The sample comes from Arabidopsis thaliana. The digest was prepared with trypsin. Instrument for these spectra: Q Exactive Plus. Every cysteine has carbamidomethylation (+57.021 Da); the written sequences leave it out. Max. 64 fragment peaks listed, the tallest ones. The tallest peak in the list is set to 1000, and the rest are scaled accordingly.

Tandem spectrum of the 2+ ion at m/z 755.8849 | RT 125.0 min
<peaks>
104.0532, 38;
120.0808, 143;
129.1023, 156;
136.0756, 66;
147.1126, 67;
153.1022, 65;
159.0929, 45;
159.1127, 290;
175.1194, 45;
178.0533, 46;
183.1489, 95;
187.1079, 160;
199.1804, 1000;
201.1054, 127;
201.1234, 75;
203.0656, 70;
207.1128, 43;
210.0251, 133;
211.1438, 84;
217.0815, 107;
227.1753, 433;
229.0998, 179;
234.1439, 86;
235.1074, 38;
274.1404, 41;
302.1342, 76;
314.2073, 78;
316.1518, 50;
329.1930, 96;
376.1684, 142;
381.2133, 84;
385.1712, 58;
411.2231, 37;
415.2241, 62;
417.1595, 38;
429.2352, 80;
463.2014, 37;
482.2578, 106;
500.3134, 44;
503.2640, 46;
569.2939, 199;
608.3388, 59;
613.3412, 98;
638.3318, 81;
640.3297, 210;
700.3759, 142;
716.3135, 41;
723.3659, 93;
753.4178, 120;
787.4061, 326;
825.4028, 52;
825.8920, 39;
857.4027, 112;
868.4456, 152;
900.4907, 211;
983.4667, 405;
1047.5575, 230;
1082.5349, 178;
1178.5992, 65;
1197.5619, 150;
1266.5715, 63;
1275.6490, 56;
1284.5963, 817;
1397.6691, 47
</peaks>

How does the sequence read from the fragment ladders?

The neutral mass calculated from the precursor m/z 755.8849 and charge 2+ is 1509.755 Da.

With water plus a proton (19.018) as the starting point, the y ladder from the C-terminus reads:
y1 147.1126: +128.0948 = K
y2 234.1439: +87.0313 = S
y3 381.2133: +147.0694 = F
y4 482.2578: +101.0445 = T
y5 569.2939: +87.0361 = S
y6 640.3297: +71.0358 = A
y7 753.4178: +113.0881 = L/I
y8 868.4456: +115.0278 = D
y9 983.4667: +115.0211 = D
y10 1082.5349: +99.0682 = V
y11 1197.5619: +115.0270 = D
y12 1284.5963: +87.0344 = S
y13 1397.6691: +113.0728 = L/I
Spacing between the final y ion and MH+: 113.09 = L/I

Beginning at a proton (1.007), read the b ions from the N-terminus:
b2 227.1753: +226.1680 = a gap consistent with L/I + L/I
b3 314.2073: +87.0320 = S
b4 429.2352: +115.0279 = D

Spectrum assigned to LLSDVDDLASTFSK (calc. 1509.756 Da). The ladders do not distinguish L from I.

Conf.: very strong
Fragment annotation:
mz,ion
199.1804,a2
1284.5963,y12
227.1753,b2
983.4667,y9
640.3297,y6
569.2939,y5
1082.5349,y10
129.1023,y1-18
868.4456,y8
1197.5619,y11
120.0808,imm. F
753.4178,y7
482.2578,y4
234.1439,y2
381.2133,y3
429.2352,b4
314.2073,b3
302.1342,int(SDV)
201.1234,int(LS)
203.0656,int(SD)
147.1126,y1
316.1518,int(LSD)
1397.6691,y13
207.1128,int(FS-28)
235.1074,int(FS)
417.1595,int(SDVD)
411.2231,b4-18